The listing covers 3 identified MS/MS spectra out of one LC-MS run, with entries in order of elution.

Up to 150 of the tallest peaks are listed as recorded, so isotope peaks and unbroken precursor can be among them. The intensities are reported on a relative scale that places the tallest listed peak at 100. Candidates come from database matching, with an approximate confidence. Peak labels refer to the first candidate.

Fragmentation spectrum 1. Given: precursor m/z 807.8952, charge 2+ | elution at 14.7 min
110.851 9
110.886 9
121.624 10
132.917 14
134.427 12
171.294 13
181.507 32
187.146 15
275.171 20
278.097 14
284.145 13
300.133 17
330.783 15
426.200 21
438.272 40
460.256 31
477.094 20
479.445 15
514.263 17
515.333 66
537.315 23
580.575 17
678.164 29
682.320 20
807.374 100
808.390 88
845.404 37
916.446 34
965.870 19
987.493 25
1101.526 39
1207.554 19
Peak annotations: 275.171 -> y2 +QK; 845.404 -> y7; 916.446 -> y8 +A; 987.493 -> y9 +A; 1101.526 -> y10 +N; 514.263 -> b6; 426.200 -> b5-NH3; 682.320 -> b8-NH3; 187.146 -> a2
Putative peptide: LTGGNANAAEQNAQQK (probable, 90%)

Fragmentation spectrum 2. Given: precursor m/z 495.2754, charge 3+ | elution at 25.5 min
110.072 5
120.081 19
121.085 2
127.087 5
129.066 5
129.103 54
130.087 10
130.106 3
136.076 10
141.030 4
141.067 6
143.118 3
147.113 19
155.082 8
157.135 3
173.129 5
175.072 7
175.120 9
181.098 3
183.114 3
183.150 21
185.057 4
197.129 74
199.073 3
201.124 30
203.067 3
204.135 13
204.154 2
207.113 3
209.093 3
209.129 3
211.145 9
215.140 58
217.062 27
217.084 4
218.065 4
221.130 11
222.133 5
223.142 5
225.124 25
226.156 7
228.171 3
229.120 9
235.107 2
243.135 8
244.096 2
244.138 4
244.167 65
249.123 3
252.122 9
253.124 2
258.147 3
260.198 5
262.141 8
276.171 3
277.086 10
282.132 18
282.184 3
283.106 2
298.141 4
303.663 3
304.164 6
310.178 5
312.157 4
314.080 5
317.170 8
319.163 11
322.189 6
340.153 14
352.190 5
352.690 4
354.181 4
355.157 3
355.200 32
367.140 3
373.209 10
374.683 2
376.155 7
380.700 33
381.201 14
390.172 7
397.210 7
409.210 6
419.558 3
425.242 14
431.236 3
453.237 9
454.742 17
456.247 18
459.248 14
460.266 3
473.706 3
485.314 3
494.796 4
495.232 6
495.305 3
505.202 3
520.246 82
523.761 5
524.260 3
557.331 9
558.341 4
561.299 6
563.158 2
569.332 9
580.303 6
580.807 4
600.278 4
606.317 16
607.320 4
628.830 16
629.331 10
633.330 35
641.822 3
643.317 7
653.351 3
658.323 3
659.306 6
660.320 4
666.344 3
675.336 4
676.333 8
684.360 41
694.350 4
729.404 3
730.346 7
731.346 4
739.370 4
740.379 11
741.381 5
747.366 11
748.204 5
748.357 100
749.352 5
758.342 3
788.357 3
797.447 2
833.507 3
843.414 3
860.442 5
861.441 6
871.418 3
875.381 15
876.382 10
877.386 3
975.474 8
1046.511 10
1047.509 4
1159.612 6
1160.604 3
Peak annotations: 175.120 -> y1 +R; 304.164 -> y2 +E; 561.299 -> y4 +KE; 676.333 -> y5 +D; 747.366 -> y6 +A; 860.442 -> y7 +I; 975.474 -> y8 +D; 1046.511 -> y9 +A; 523.761 -> y9++; 1159.612 -> y10 +L; 580.303 -> y10++; 628.830 -> y11++ +P; 419.558 -> y11+++; 228.171 -> b2 +KV; 658.323 -> y5-H2O; 659.306 -> y5-NH3; 730.346 -> y6-NH3; 843.414 -> y7-NH3; 211.145 -> b2-NH3; 524.260 -> y9++ isotope; 580.807 -> y10++ isotope; 629.331 -> y11++ isotope; 731.346 -> y6-NH3 isotope; 1047.509 -> y9 isotope
Putative peptide: KVPLADIADKEER (probable, 90%)
Looks chimeric with: ELDIM(+15.99)EPK [z=2] - 147.113 -> y1; 243.135 -> b2; 244.167 -> y2; 373.209 -> y3; 520.246 -> y4; 633.330 -> y5; 748.357 -> y6; 861.441 -> y7

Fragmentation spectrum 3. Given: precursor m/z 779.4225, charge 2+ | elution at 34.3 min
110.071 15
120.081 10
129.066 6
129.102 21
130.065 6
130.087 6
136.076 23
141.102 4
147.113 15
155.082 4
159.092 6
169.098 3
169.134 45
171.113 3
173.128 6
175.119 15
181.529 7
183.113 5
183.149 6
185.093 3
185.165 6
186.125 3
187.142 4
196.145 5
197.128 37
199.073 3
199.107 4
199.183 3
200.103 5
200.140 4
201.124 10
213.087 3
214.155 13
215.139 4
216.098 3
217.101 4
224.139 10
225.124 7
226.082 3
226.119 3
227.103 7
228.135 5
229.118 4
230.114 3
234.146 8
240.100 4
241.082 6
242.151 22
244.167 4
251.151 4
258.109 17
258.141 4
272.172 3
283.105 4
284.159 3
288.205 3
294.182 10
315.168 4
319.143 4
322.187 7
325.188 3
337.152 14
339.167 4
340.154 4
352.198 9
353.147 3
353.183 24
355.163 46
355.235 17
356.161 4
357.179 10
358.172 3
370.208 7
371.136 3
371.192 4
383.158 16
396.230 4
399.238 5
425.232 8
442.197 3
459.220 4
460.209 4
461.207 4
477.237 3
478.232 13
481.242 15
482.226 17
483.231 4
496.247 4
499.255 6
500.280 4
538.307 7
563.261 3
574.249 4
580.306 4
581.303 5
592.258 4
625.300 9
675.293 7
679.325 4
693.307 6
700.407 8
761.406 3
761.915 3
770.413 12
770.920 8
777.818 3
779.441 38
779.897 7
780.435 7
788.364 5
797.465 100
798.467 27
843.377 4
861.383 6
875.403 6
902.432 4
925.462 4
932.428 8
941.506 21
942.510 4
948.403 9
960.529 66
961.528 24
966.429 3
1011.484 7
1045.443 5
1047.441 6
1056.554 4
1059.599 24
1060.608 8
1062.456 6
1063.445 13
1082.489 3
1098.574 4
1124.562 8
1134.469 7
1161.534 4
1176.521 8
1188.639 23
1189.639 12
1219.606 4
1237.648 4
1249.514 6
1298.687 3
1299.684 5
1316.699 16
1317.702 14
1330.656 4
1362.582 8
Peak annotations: 175.119 -> y1 +R; 288.205 -> y2 +I; 700.407 -> y7; 797.465 -> y8 +P; 399.238 -> y8++; 960.529 -> y9 +Y; 1059.599 -> y10 +V; 1188.639 -> y11 +E; 1316.699 -> y12 +Q; 242.151 -> b2 +QL; 370.208 -> b3 +Q; 499.255 -> b4 +E; 1298.687 -> y12-H2O; 1299.684 -> y12-NH3; 224.139 -> b2-H2O; 225.124 -> b2-NH3; 352.198 -> b3-H2O; 353.183 -> b3-NH3; 481.242 -> b4-H2O; 482.226 -> b4-NH3; 580.306 -> b5-H2O; 214.155 -> a2; 770.413 -> prec-H2O++; 228.135 -> internal GGL; 325.188 -> internal PGGL; 339.167 -> internal QEV-H2O; 357.179 -> internal QEV; 371.192 -> internal LQE; 136.076 -> imm(Y); 483.231 -> b4-NH3 isotope; 770.920 -> prec-H2O++ isotope; 798.467 -> y8 isotope; 961.528 -> y9 isotope; 1060.608 -> y10 isotope; 1189.639 -> y11 isotope; 1317.702 -> y12 isotope
Putative peptide: QLQEVYPGGLANIR (secure, 99%)

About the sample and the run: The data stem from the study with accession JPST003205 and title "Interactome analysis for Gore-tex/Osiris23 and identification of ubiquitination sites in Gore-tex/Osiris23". The sample was obtained from Drosophila melanogaster. The study asks how the ER protein Gore-tex/Osiris23 (Gox) drives nanopore formation in Drosophila olfactory hair cuticle through ER-phagy and endocytosis. Affinity purification mass spectrometry of tagged Gox expressed in S2 cells was used to find interacting proteins, and a PTM analysis mapped Gox ubiquitination sites. Protease: trypsin.